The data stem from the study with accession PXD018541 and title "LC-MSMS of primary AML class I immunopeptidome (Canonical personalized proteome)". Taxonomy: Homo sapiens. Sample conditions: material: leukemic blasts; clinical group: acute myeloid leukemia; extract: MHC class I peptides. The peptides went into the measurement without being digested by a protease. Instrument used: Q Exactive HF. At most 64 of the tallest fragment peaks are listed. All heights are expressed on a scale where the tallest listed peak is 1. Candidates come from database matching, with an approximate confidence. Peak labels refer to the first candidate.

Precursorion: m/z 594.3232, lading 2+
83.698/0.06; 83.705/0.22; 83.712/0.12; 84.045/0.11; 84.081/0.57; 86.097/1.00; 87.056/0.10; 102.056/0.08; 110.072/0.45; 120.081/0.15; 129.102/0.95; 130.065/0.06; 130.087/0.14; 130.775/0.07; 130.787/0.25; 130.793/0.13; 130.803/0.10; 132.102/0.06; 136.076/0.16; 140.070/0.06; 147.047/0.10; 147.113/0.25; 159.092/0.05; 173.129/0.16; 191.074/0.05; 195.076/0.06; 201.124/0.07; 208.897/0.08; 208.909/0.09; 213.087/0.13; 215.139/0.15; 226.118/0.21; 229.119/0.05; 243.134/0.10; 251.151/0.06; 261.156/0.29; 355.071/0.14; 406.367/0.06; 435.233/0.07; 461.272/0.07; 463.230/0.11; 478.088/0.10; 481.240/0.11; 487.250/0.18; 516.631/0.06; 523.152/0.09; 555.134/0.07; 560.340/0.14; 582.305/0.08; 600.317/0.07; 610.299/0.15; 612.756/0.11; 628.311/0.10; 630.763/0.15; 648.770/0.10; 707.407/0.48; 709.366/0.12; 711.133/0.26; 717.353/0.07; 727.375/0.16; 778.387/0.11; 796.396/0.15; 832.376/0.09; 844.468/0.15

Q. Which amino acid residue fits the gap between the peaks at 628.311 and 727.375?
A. The separation is 99.064, consistent with valine (V) at residue mass 99.068.

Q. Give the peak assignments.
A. {"86.097": "immonium L/I", "129.102": "y1-H2O", "84.081": "immonium K-NH3", "707.407": "y6", "110.072": "immonium H", "261.156": "y2", "147.113": "y1", "173.129": "internal SI-CO", "727.375": "b6", "120.081": "immonium F", "796.396": "b7-H2O", "610.299": "b5-H2O", "844.468": "y7", "215.139": "internal TL", "130.087": "y1-NH3", "560.340": "y5", "213.087": "b2-H2O", "709.366": "b6-H2O", "463.230": "b4-H2O", "84.045": "immonium E-H2O", "481.240": "b4", "87.056": "immonium N", "628.311": "b5", "102.056": "a1", "201.124": "internal SI", "461.272": "y4", "600.317": "a5", "251.151": "internal LH"}

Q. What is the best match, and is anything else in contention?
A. ETLHFVSINK, probability 0.99

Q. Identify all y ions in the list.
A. y1, y2, y4, y5, y6 and y7.

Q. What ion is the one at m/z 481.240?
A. The annotation at m/z 481.240 is b4, which stands for the first 4 residues (ETLH), charge 1+.

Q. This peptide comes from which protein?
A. Paired amphipathic helix protein Sin3a (SIN3A, Q96ST3), residues 1252 to 1261.

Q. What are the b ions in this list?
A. b4, b5 and b6.